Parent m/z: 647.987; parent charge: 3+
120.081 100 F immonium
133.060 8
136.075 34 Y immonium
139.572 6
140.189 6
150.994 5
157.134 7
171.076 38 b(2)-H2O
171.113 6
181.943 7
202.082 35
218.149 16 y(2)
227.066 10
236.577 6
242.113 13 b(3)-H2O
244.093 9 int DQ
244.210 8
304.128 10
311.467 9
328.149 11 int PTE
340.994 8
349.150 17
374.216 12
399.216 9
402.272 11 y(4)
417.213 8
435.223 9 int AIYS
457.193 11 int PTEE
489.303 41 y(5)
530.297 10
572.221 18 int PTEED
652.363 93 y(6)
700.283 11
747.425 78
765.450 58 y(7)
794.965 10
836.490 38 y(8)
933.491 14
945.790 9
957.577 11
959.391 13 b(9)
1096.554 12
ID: TSAPTEEDQFAIYSAIAK
Match confidence: 90%
Explained intensity: 61%
Bonds covered: 7 of 17
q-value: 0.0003
Taxon: Candidatus Thiodictyon
Measured neutral mass: 1940.939 Da
Order taken from the database: T1-Q9, A15-I16, A17-K18
Likely interfering peptide: SNFLITLGYGEPGALHPR, 3+, precursor 648.01. Ions: b(2) 202.082, b(3) 349.150, y(7) 747.425, y(9) 933.491, y(10) 1096.554

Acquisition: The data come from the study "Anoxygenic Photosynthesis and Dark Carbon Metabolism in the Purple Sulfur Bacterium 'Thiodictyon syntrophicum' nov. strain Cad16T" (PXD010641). Taxon: Candidatus Thiodictyon syntrophicum str. Cad16. Sample details: strain: Cad16T; genome: GCA_002813775.1; material: cells from in situ dialysis bag culture; medium: autotrophic Pfennig's medium II; setting: Lake Cadagno chemocline, in situ. The enzyme used for digestion was trypsin. Mass spectrometer Q Exactive, fragmentation HCD.